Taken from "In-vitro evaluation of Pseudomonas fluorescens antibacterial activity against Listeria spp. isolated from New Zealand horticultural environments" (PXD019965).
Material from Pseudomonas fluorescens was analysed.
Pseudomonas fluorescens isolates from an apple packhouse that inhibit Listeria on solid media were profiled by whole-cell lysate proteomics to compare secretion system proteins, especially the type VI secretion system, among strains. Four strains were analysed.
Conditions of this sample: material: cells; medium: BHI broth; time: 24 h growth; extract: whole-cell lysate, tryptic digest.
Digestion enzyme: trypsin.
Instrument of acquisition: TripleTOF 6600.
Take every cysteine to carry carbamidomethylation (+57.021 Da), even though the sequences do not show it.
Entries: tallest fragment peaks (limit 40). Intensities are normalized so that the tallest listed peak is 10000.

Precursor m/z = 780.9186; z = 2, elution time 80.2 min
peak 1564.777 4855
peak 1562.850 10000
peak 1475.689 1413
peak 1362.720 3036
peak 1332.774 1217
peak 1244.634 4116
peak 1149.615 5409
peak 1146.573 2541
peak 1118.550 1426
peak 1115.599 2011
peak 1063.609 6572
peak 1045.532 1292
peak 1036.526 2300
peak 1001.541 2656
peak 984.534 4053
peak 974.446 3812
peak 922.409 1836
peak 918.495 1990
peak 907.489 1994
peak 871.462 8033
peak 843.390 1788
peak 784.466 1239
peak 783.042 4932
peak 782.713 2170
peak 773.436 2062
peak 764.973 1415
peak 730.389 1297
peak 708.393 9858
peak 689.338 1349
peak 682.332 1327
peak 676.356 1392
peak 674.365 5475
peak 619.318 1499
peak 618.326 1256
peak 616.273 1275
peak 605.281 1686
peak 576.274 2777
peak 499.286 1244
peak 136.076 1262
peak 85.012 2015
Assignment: TPGGVIEYEIVEVR
Certainty: fairly confident, 90%
Next best: none found
Calculated mass: 1559.8195 Da; Explained intensity: 13%; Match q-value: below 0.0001; Measured neutral mass: 1559.823 Da; Residues the ladder does not order: G3-V5, Y8-R14
Identified fragments:
peak 1564.777 4855 ?
peak 1562.850 10000 ?
peak 1475.689 1413 ?
peak 1362.720 3036 y12
peak 1332.774 1217 ?
peak 1244.634 4116 ?
peak 1149.615 5409 y9
peak 1146.573 2541 ?
peak 1118.550 1426 ?
peak 1115.599 2011 ?
peak 1063.609 6572 ?
peak 1045.532 1292 ?
peak 1036.526 2300 y8
peak 1001.541 2656 ?
peak 984.534 4053 ?
peak 974.446 3812 ?
peak 922.409 1836 ?
peak 918.495 1990 ?
peak 907.489 1994 y7
peak 871.462 8033 ?
peak 843.390 1788 ?
peak 784.466 1239 ?
peak 783.042 4932 ?
peak 782.713 2170 ?
peak 773.436 2062 ?
peak 764.973 1415 ?
peak 730.389 1297 y13²⁺
peak 708.393 9858 ?
peak 689.338 1349 ?
peak 682.332 1327 ?
peak 676.356 1392 ?
peak 674.365 5475 ?
peak 619.318 1499 ?
peak 618.326 1256 ?
peak 616.273 1275 ?
peak 605.281 1686 ?
peak 576.274 2777 ?
peak 499.286 1244 ?
peak 136.076 1262 Y immonium
peak 85.012 2015 ?